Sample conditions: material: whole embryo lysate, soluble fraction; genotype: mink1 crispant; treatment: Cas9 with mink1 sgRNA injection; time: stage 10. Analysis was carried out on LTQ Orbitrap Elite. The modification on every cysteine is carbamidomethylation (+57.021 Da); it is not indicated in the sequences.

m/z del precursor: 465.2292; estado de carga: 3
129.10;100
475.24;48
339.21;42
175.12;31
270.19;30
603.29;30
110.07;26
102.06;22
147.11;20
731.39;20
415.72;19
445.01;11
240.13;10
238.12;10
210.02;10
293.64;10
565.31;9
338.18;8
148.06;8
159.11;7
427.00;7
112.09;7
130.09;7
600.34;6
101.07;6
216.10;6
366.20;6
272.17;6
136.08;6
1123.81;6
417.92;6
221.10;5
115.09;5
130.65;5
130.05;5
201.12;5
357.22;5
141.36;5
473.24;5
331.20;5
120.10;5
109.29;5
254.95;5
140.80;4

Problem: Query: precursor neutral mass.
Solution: With 1.00728 as the proton mass, (m/z − 1.00728) × 3 = 1392.666 Da.

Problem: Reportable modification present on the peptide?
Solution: Yes, phosphorylation on S3.

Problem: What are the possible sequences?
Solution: RLS(+79.97)PEKQHYR - 0.99

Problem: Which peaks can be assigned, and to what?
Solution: Q immonium = 101.07, E immonium = 102.06, H immonium = 110.07, R-NH3 immonium = 112.09, Y immonium = 136.08, y1 = 175.12, y3++ = 238.12, b2 = 270.19, y4-NH3++ = 293.64, y2 = 338.18, b3-H3PO4 = 339.21, y5++ = 366.20, y3 = 475.24, b5-H3PO4 = 565.31, y4 = 603.29, y5 = 731.39

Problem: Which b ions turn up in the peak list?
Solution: b2.

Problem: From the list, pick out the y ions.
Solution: y1, y2, y3, y4 and y5.

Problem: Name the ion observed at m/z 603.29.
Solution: The signal at m/z 603.29 is annotated y4: the last 4 residues (QHYR), charge 1+.

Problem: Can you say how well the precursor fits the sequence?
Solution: Taking 465.2294 as the calculated m/z, the error equals -0.4 ppm.